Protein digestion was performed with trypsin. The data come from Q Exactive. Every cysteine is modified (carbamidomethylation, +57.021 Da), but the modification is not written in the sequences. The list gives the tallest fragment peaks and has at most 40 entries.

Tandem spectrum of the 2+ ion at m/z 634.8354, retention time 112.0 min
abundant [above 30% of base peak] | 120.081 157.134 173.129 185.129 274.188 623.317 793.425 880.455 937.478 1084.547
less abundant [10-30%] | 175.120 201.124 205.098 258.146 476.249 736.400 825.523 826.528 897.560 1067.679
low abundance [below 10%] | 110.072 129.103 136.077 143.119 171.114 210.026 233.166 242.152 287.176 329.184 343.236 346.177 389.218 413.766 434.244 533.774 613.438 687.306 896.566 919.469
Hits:
* ALFGSGLFSDVR (prob. 99%)
Monoisotopic mass: 1267.6561 Da
Precursor mass error: +0.1 ppm
Matched intensity: 76%
Backbone bonds with an ion: 10 of 11
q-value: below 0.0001
Measured neutral mass: 1267.656 Da
Ion assignments:
mz,ion
175.120,y1
274.188,y2
623.317,y5
736.400,y6
937.478,y9
1084.547,y10
185.129,b2
389.218,b4
476.249,b5
793.425,b8
880.455,b9
919.469,y9-H2O
533.774,y10-H2O++
157.134,a2
143.119,GL-CO internal
171.114,GL internal
205.098,FG internal
258.146,SGL internal
120.081,Imm-F